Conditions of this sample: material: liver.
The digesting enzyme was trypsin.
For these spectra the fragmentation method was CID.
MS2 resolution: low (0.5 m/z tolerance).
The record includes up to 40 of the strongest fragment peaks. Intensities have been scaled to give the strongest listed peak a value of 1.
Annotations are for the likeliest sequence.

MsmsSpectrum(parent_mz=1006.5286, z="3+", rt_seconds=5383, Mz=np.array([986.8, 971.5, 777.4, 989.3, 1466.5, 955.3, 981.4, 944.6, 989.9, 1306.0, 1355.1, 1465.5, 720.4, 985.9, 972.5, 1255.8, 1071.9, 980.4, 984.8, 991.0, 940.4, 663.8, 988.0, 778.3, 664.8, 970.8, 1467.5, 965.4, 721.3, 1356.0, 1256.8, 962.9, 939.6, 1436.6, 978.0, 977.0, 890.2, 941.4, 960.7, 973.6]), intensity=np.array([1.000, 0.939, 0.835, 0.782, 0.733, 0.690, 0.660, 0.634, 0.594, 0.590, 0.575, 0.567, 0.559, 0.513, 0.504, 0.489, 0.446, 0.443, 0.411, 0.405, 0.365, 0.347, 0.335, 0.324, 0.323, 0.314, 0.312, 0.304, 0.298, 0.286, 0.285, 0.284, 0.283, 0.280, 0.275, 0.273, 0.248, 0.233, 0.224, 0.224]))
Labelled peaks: 663.8 b13++, 720.4 b14++, 777.4 b15++, 939.6 b18++, 940.4 y8, 941.4 y8 13C, 1255.8 b24++, 1355.1 b26++, 1436.6 b27++, 1465.5 y13
Best match: [Carbamidomethyl]-GLFHGAIMQSGVALLPDLISDTSEVVYK [0.25]